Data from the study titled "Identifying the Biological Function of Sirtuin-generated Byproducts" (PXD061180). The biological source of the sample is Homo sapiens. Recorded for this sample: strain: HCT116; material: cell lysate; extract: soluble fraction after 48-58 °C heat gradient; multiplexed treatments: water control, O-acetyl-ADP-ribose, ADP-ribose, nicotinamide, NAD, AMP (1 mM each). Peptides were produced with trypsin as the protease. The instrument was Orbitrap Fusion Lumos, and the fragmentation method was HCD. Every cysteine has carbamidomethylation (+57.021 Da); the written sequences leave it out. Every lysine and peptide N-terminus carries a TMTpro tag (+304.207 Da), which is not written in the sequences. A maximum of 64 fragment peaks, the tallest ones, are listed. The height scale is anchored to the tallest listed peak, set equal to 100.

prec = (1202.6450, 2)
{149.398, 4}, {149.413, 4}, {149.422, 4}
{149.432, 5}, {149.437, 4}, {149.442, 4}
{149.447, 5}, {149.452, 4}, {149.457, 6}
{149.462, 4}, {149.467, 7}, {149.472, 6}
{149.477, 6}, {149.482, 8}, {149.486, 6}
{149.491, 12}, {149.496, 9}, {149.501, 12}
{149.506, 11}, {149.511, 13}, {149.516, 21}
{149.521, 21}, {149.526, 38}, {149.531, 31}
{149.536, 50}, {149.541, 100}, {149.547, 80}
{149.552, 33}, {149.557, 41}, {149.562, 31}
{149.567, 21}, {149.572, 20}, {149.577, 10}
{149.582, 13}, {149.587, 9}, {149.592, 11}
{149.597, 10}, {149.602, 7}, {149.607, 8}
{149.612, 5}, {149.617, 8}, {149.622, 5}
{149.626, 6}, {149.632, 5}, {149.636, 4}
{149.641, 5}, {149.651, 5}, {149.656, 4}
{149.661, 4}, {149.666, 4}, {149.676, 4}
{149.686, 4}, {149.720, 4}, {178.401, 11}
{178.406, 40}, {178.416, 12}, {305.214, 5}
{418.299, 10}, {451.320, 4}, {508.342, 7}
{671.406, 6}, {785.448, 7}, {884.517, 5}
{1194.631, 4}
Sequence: LWNSSNGENTLVNYGK, 90%
PTMs: only the fixed ones; Monoisotopic mass: 2403.2680 Da; Explained intensity: 5%; Bonds covered: 6 of 15; Source protein: DNA excision repair protein ERCC-8 (ERCC8, Q13216); Protein's organism: Homo sapiens; Measured neutral mass: 2403.275 Da
Annotation: 305.214 is cleaved tag | 418.299 is b1 | 451.320 is y1 | 508.342 is y2 | 671.406 is y3 | 785.448 is y4 | 884.517 is y5